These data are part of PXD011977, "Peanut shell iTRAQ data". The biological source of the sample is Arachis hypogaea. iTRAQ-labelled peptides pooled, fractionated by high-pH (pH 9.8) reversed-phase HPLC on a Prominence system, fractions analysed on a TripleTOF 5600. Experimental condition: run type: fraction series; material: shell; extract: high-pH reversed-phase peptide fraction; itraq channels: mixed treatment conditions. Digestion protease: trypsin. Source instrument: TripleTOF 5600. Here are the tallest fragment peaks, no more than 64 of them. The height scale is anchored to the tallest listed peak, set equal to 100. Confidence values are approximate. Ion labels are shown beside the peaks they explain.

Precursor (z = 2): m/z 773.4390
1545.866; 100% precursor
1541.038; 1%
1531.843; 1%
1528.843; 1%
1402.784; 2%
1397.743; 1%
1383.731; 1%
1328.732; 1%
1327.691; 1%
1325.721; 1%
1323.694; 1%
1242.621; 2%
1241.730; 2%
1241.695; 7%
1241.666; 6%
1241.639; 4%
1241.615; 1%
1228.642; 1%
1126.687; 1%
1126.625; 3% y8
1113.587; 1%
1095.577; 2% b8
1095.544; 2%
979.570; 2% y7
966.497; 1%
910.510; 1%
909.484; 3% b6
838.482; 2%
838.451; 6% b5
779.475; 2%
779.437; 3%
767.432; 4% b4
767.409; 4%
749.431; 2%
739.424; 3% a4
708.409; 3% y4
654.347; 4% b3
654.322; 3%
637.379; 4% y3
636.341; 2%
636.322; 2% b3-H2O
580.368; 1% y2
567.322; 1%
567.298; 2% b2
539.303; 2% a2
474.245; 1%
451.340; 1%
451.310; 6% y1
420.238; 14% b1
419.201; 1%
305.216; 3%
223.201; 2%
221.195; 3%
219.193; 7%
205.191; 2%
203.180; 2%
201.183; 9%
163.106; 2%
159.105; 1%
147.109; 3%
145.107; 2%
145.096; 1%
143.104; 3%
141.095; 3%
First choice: [+304.2054]-DFSIAAGEK[+304.2054]
Chance of being right: 99%
Modifications: an iTRAQ 8-plex tag on the N-terminus and an iTRAQ 8-plex tag on K9
Chemical formula: C55[13C]14H112N16[15N]2O21
Theoretical neutral mass: 1544.8660 Da
Share of listed intensity explained: 60%
Bonds covered: 8 of 8
Measured neutral mass: 1544.863 Da